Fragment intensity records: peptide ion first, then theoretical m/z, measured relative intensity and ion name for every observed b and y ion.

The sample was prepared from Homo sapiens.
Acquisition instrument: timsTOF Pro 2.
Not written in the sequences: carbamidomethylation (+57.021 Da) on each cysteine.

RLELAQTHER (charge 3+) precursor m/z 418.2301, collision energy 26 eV
(221.114,700) (y3++),
(304.162,450) (y2),
(335.667,737) (y5++),
(371.186,962) (y6++),
(399.235,500) (b3),
(441.220,488) (y3),
(512.319,438) (b4),
(542.268,1000) (y4),
(583.356,888) (b5),
(670.327,712) (y5),
(711.415,462) (b6)

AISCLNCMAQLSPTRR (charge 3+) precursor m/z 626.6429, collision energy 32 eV
(272.160,170) (b3),
(432.191,444) (b4),
(464.770,327) (y8++),
(530.290,242) (y9++),
(545.275,359) (b5),
(610.305,425) (y10++),
(616.353,281) (y5),
(667.327,464) (y11++),
(723.869,392) (y12++),
(803.884,72) (y13++),
(847.400,1000) (y14++)

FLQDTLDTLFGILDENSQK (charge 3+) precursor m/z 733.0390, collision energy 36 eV
(261.160,412) (b2),
(275.171,270) (y2),
(504.245,311) (b4),
(605.289,135) (y5),
(605.293,88) (b5),
(720.316,1000) (y6),
(833.400,419) (y7),
(833.404,81) (b7),
(934.452,277) (b8),
(946.484,250) (y8),
(1003.505,399) (y9),
(1047.536,101) (b9),
(1150.574,68) (y10)

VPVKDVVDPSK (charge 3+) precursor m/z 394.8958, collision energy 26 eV
(234.145,78) (y2),
(296.197,206) (b3),
(331.198,1000) (y3),
(424.292,92) (b4),
(444.245,142) (y8++),
(446.225,354) (y4),
(539.319,298) (b5),
(545.293,376) (y5),
(644.361,241) (y6),
(759.388,426) (y7),
(887.483,149) (y8),
(986.552,291) (y9)

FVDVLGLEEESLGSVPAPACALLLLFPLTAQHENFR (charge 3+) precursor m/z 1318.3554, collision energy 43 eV
(574.324,765) (b5),
(631.345,153) (b6),
(680.344,118) (y11++),
(736.886,577) (y12++),
(744.429,129) (b7),
(793.428,247) (y13++),
(906.512,271) (y15++),
(1002.514,129) (b9),
(1106.091,647) (y19++),
(1190.136,518) (y21++),
(1212.612,1000) (y10),
(1239.670,118) (y22++),
(1283.186,271) (y23++),
(1311.697,129) (y24++),
(1331.673,282) (b12),
(1359.680,129) (y11),
(1368.239,788) (y25++),
(1388.694,141) (b13),
(1476.276,129) (y27++)

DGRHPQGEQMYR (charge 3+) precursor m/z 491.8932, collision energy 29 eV
(329.157,744) (b3),
(338.182,814) (y2),
(346.167,884) (b6++),
(466.216,907) (b4),
(503.228,768) (b9++),
(563.268,1000) (b5),
(726.324,302) (y5),
(783.345,233) (y6)

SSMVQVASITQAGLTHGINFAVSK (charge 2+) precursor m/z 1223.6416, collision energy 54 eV
(306.112,462) (b3),
(404.250,612) (y4),
(405.180,462) (b4),
(533.239,162) (b5),
(632.307,1000) (b6),
(665.362,300) (y6),
(778.446,913) (y7),
(790.376,488) (b8),
(972.526,600) (y9),
(1004.508,675) (b10),
(1073.574,800) (y10),
(1203.604,125) (b12),
(1243.679,250) (y12),
(1373.709,425) (b14),
(1474.757,125) (b15),
(1543.823,337) (y15)

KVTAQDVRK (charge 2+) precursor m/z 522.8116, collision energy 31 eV
(303.214,215) (y2),
(329.218,51) (b3),
(400.255,312) (b4),
(402.282,852) (y3),
(517.309,457) (y4),
(528.314,262) (b5),
(643.341,254) (b6),
(645.368,391) (y5),
(716.405,664) (y6),
(742.409,39) (b7),
(817.453,1000) (y7),
(898.510,39) (b8),
(916.521,480) (y8)